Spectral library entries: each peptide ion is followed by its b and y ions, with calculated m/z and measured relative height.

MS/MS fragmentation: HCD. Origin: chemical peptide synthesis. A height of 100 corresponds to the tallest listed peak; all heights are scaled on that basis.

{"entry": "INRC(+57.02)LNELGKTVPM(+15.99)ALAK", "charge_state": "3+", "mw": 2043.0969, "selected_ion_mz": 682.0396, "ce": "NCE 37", "mzs": [147.113, 218.150, 228.134, 331.234, 384.235, 386.200, 402.271, 450.721, 507.263, 544.266, 549.307, 599.822, 637.363, 646.359, 650.346, 657.350, 699.880, 745.428, 771.393, 846.475, 857.442, 900.436, 1013.520, 1031.592, 1070.541, 1198.636, 1398.752], "intensities": [48, 35, 12, 11, 5, 8, 9, 23, 3, 11, 4, 7, 3, 64, 24, 16, 13, 9, 29, 13, 5, 100, 37, 13, 36, 9, 5], "annotation": ["y1+", "y2+", "b2+", "y3+", "b3+", "b6++", "y4+", "b7++", "b8++", "b4+", "y5+", "b10++", "y12++", "y6+", "b11++", "b5+", "b12++", "y7+", "b6+", "y8+", "b15++", "b7+", "b8+", "y10+", "b9+", "b10+", "b12+"]}

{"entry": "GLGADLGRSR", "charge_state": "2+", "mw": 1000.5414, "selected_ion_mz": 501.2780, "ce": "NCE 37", "mzs": [171.113, 175.119, 228.134, 262.151, 294.682, 299.171, 352.196, 387.714, 414.198, 416.225, 418.252, 472.767, 475.274, 527.282, 588.358, 703.385, 740.405, 774.422, 827.437, 831.443], "intensities": [23, 10, 21, 6, 100, 2, 5, 4, 3, 21, 1, 9, 6, 1, 8, 5, 2, 2, 2, 8], "annotation": ["b2+", "y1+", "b3+", "y2+", "y5++", "b4+", "y6++", "y7++", "b5+", "y8++", "y3+", "y9++", "y4+", "b6+", "y5+", "y6+", "b8+", "y7+", "b9+", "y8+"]}

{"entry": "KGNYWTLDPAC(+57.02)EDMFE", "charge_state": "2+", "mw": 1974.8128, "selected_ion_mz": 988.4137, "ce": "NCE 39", "mzs": [148.060, 186.124, 295.129, 300.167, 463.230, 538.264, 649.309, 750.357, 863.441, 978.468, 1146.558, 1306.589], "intensities": [33, 16, 75, 18, 27, 7, 32, 19, 27, 100, 35, 3], "annotation": ["y1+", "b2+", "y2+", "b3+", "b4+", "b9++", "b5+", "b6+", "b7+", "b8+", "b10+", "b11+"]}

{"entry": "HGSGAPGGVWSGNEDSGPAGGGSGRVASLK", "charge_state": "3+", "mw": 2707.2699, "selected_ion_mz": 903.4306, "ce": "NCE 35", "mzs": [147.113, 195.088, 254.119, 260.197, 282.120, 282.630, 311.141, 339.141, 347.229, 410.178, 418.266, 453.714, 494.780, 507.231, 517.334, 530.299, 564.253, 578.825, 607.336, 621.274, 647.284, 650.852, 673.436, 720.342, 730.457, 817.489, 874.510, 906.422, 931.532, 988.553, 993.454, 994.975, 1044.509, 1050.475, 1059.591, 1150.057, 1156.643, 1164.518, 1213.665, 1257.602, 1293.561, 1300.697, 1408.588, 1415.724, 1544.766, 1552.641, 1658.809, 1715.831, 1802.863, 1988.942], "intensities": [24, 56, 3, 8, 10, 5, 3, 16, 12, 100, 9, 7, 10, 4, 5, 3, 7, 25, 11, 32, 3, 10, 2, 76, 5, 6, 16, 24, 33, 89, 8, 3, 2, 6, 40, 6, 40, 7, 30, 2, 3, 35, 3, 14, 5, 5, 2, 6, 6, 2], "annotation": ["y1+", "b2+", "b6++", "y2+", "b3+", "b7++", "b8++", "b4+", "y3+", "b5+", "y4+", "b10++", "y11++", "b6+", "y5+", "y12++", "b7+", "y13++", "y14++", "b8+", "b14++", "y15++", "y6+", "b9+", "y7+", "y8+", "y9+", "b10+", "y10+", "y11+", "b11+", "y21++", "y22++", "b12+", "y12+", "y25++", "y13+", "b13+", "y14+", "y28++", "b14+", "y15+", "b15+", "y16+", "y17+", "b17+", "y18+", "y19+", "y20+", "y21+"]}

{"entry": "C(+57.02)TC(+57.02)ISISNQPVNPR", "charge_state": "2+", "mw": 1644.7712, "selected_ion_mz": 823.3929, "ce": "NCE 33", "mzs": [175.119, 262.086, 272.172, 386.215, 422.116, 456.238, 485.283, 535.200, 582.336, 622.232, 710.394, 824.437, 911.469, 1024.553, 1064.450, 1111.585, 1224.670, 1384.700], "intensities": [8, 21, 40, 15, 45, 2, 2, 8, 60, 4, 12, 20, 77, 30, 3, 100, 24, 20], "annotation": ["y1+", "b2+", "y2+", "y3+", "b3+", "y8++", "y4+", "b4+", "y5+", "b5+", "y6+", "y7+", "y8+", "y9+", "b9+", "y10+", "y11+", "y12+"]}

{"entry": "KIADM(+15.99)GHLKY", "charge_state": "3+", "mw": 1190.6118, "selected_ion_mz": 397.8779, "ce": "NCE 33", "mzs": [182.081, 242.186, 280.663, 309.174, 310.176, 382.692, 385.187, 423.260, 428.250, 440.205, 475.724, 532.266, 560.319, 617.341, 764.376, 769.366, 879.403, 882.450, 950.440], "intensities": [100, 35, 10, 15, 62, 18, 15, 25, 28, 24, 28, 13, 18, 36, 23, 27, 32, 6, 35], "annotation": ["y1+", "b2+", "y4++", "y5++", "y2+", "y6++", "b7++", "y3+", "b4+", "y7++", "y8++", "y9++", "y4+", "y5+", "y6+", "b7+", "y7+", "b8+", "y8+"]}

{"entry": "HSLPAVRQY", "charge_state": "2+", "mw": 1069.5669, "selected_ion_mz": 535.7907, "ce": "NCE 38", "mzs": [182.081, 225.098, 310.140, 338.182, 367.203, 381.224, 445.254, 466.241, 506.272, 565.309, 605.341, 636.346, 733.399, 761.442, 846.483, 933.515], "intensities": [2, 74, 3, 10, 5, 2, 4, 5, 2, 4, 1, 7, 100, 1, 35, 55], "annotation": ["y1+", "b2+", "y2+", "b3+", "y6++", "b7++", "b8++", "y3+", "b5+", "y4+", "b6+", "y5+", "y6+", "b7+", "y7+", "y8+"]}

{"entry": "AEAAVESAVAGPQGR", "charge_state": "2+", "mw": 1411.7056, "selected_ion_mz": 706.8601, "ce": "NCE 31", "mzs": [175.119, 201.087, 232.140, 272.124, 343.161, 360.199, 442.230, 457.252, 486.249, 514.273, 571.272, 585.310, 658.304, 671.341, 684.379, 729.341, 755.416, 828.410, 842.448, 899.447, 971.490, 1053.521, 1070.559, 1141.596, 1212.633], "intensities": [3, 30, 6, 55, 41, 1, 12, 18, 1, 68, 4, 63, 4, 1, 42, 7, 29, 3, 63, 1, 100, 1, 36, 12, 9], "annotation": ["y1+", "b2+", "y2+", "b3+", "b4+", "y3+", "b5+", "y4+", "y10++", "y5+", "b6+", "y6+", "b7+", "y14++", "y7+", "b8+", "y8+", "b9+", "y9+", "b10+", "y10+", "b12+", "y11+", "y12+", "y13+"]}

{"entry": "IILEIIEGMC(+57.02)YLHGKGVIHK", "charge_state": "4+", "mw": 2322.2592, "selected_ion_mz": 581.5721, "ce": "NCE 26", "mzs": [147.113, 227.175, 340.259, 469.302, 500.592, 576.338, 618.995, 643.011, 656.353, 662.010, 680.706, 699.704, 737.399, 750.384, 814.905, 871.447, 927.990, 992.511], "intensities": [13, 54, 10, 85, 8, 31, 5, 11, 45, 5, 11, 42, 5, 100, 94, 40, 35, 10], "annotation": ["y1+", "b2+", "b3+", "b4+", "y13+++", "y10++", "y16+++", "b17+++", "y11++", "y17+++", "b18+++", "y18+++", "y19+++", "y13++", "y14++", "y15++", "y16++", "y17++"]}

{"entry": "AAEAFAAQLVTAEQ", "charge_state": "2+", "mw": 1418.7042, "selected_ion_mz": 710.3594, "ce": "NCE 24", "mzs": [143.081, 147.076, 272.124, 276.119, 343.161, 347.156, 448.204, 490.230, 547.272, 561.267, 632.304, 660.356, 760.362, 788.415, 859.452, 873.446, 930.489, 972.515, 1073.563, 1077.557, 1144.600, 1148.595, 1273.642], "intensities": [9, 100, 16, 40, 18, 21, 63, 21, 23, 30, 24, 31, 22, 17, 13, 35, 6, 34, 11, 4, 6, 1, 9], "annotation": ["b2+", "y1+", "b3+", "y2+", "b4+", "y3+", "y4+", "b5+", "y5+", "b6+", "b7+", "y6+", "b8+", "y7+", "y8+", "b9+", "y9+", "b10+", "b11+", "y10+", "b12+", "y11+", "b13+"]}

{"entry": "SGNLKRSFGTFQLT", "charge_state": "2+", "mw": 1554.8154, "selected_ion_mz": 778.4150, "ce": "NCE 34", "mzs": [120.066, 145.061, 233.150, 259.104, 361.208, 372.188, 474.257, 508.277, 524.780, 598.315, 656.384, 662.344, 718.886, 743.416, 890.484, 947.506, 1048.553, 1056.547, 1184.642, 1195.622, 1323.680], "intensities": [24, 16, 24, 79, 5, 22, 2, 3, 22, 35, 16, 100, 17, 12, 19, 20, 27, 13, 11, 43, 32], "annotation": ["y1+", "b2+", "y2+", "b3+", "y3+", "b4+", "b9++", "y4+", "b10++", "b11++", "b6+", "b12++", "b13++", "b7+", "b8+", "b9+", "b10+", "y9+", "y10+", "b11+", "b12+"]}